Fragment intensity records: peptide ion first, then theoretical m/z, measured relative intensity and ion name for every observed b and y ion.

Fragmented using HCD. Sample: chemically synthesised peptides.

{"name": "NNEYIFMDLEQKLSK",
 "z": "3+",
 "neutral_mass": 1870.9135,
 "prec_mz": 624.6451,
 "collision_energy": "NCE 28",
 "mz": [147.113, 229.093, 234.145, 347.229, 358.136, 423.258, 475.324, 480.772, 521.199, 546.292, 603.382, 619.826, 634.283, 676.368, 732.425, 757.900, 822.421, 845.509, 879.443, 960.536, 1091.577, 1238.645, 1351.729],
 "ab": [70, 270, 110, 60, 180, 80, 50, 80, 40, 190, 90, 999, 30, 679, 110, 599, 360, 80, 130, 190, 140, 160, 30],
 "label": ["y1", "b2", "y2", "y3", "b3", "y7²⁺", "y4", "y8²⁺", "b4", "y9²⁺", "y5", "y10²⁺", "b5", "y11²⁺", "y6", "y12²⁺", "y13²⁺", "y7", "y14²⁺", "y8", "y9", "y10", "y11"]}

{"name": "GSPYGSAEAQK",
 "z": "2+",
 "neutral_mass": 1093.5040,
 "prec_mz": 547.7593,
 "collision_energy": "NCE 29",
 "mz": [145.061, 147.113, 275.171, 346.208, 475.251, 475.733, 546.288, 633.320, 690.342, 853.405, 950.458],
 "ab": [30, 60, 20, 30, 20, 999, 20, 40, 370, 190, 80],
 "label": ["b2", "y1", "y2", "y3", "y4", "y9²⁺", "y5", "y6", "y7", "y8", "y9"]}

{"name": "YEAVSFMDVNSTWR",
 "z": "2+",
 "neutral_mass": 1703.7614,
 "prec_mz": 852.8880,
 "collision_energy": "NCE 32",
 "mz": [175.119, 293.113, 361.198, 364.150, 462.246, 463.219, 549.278, 663.321, 762.389, 877.416, 1008.457, 1155.525, 1242.557, 1341.626, 1412.663, 1541.705],
 "ab": [90, 999, 50, 789, 40, 30, 60, 150, 300, 270, 330, 280, 769, 140, 160, 10],
 "label": ["y1", "b2", "y2", "b3", "y3", "b4", "y4", "y5", "y6", "y7", "y8", "y9", "y10", "y11", "y12", "y13"]}

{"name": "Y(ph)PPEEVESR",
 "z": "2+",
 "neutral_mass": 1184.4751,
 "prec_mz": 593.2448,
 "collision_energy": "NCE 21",
 "mz": [175.119, 262.151, 341.090, 391.194, 423.204, 471.730, 490.262, 567.185, 619.305, 696.228, 748.347, 795.296, 845.400, 924.339],
 "ab": [30, 80, 360, 90, 589, 679, 80, 130, 170, 60, 50, 70, 999, 60],
 "label": ["y1", "y2", "b2", "y3", "y7²⁺", "y8²⁺", "y4", "b4", "y5", "b5", "y6", "b6", "y7", "b7"]}

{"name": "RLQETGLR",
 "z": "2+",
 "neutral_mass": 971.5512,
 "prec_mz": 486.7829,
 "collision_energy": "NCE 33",
 "mz": [175.119, 270.192, 314.674, 343.185, 345.224, 398.251, 446.272, 527.294, 575.315, 628.341, 685.363, 703.373, 798.447, 816.457],
 "ab": [999, 70, 30, 30, 60, 90, 470, 450, 150, 150, 779, 559, 539, 669],
 "label": ["y1", "b2", "b5²⁺", "b6²⁺", "y3", "b3", "y4", "b4", "y5", "b5", "b6", "y6", "b7", "y7"]}

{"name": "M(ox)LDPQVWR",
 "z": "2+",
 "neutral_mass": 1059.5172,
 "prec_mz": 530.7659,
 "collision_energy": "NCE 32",
 "mz": [175.119, 261.127, 343.193, 361.198, 376.154, 460.267, 588.325, 685.378, 800.405, 913.489],
 "ab": [90, 220, 100, 120, 140, 60, 40, 999, 220, 50],
 "label": ["y1", "b2", "y5²⁺", "y2", "b3", "y3", "y4", "y5", "y6", "y7"]}

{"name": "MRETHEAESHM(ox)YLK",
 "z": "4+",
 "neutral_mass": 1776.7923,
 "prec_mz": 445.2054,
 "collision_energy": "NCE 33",
 "mz": [147.113, 260.197, 288.149, 328.153, 354.181, 392.674, 397.697, 403.509, 417.191, 420.861, 423.260, 428.193, 452.520, 462.218, 492.714, 497.737, 506.875, 518.239, 536.230, 562.258, 570.296, 604.759, 630.788, 655.298, 678.277, 759.809, 784.341, 794.387, 855.378, 984.420, 1071.452],
 "ab": [749, 290, 110, 639, 90, 919, 150, 769, 330, 70, 210, 659, 999, 60, 629, 110, 100, 460, 500, 130, 280, 589, 50, 410, 160, 70, 120, 60, 40, 100, 110],
 "label": ["y1", "y2", "b2", "b5²⁺", "y5²⁺", "b6²⁺", "y6²⁺", "b10³⁺", "b3", "y10³⁺", "y3", "b7²⁺", "b11³⁺", "y7²⁺", "b8²⁺", "y8²⁺", "b12³⁺", "b4", "b9²⁺", "y9²⁺", "y4", "b10²⁺", "y10²⁺", "b5", "b11²⁺", "b12²⁺", "b6", "y6", "b7", "b8", "b9"]}

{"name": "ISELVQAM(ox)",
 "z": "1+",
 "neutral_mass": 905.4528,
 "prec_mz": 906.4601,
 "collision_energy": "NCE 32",
 "mz": [166.053, 201.123, 237.090, 330.166, 365.149, 443.250, 464.217, 542.318, 670.377, 741.414],
 "ab": [380, 110, 390, 999, 270, 440, 130, 140, 60, 70],
 "label": ["y1", "b2", "y2", "b3", "y3", "b4", "y4", "b5", "b6", "b7"]}

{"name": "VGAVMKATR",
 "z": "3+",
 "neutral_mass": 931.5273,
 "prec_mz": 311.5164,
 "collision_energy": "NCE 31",
 "mz": [157.097, 175.119, 228.134, 238.153, 276.167, 303.673, 329.191, 347.204, 353.207, 388.726, 417.237, 475.299, 606.339, 705.408],
 "ab": [40, 290, 310, 60, 90, 200, 10, 519, 150, 80, 170, 789, 999, 220],
 "label": ["b2", "y1", "b3", "y4²⁺", "y2", "y5²⁺", "b7²⁺", "y3", "y6²⁺", "y7²⁺", "y8²⁺", "y4", "y5", "y6"]}